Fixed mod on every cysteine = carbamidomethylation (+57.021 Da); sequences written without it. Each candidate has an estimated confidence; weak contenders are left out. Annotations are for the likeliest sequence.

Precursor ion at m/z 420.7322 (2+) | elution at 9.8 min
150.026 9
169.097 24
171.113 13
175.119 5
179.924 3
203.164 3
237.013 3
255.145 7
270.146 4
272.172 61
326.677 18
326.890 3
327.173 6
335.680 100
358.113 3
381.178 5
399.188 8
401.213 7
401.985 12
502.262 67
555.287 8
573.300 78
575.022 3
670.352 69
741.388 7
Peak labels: 169.097: internal-AP, 171.113: b2, 175.119: y1, 255.145: y2-NH3, 270.146: internal-PAT, 272.172: y2, 326.677: y6-H2O²⁺, 335.680: y6²⁺, 399.188: internal-PATQ[Deamidated], 401.213: y3, 502.262: y4, 555.287: y5-H2O, 573.300: y5, 670.352: y6, 741.388: y7
Peptide call: VAPATQ[Deamidated]PR
How sure: 0.99
Formula: C36H61N11O12 | Monoisotopic mass: 839.4501 Da | Mass error: -0.3 ppm | Matched intensity: 90% | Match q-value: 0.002 | From protein: Photosystem I P700 chlorophyll a apoprotein A1 (psaA, Q3C1H8) | Residues: 708-715 | Precursor neutral mass: 839.450 Da

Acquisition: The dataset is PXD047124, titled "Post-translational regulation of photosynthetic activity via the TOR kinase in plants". The sample is from Nicotiana benthamiana. Protein cleavage by trypsin. Tandem mass spectra were obtained on Q Exactive by means of HCD fragmentation.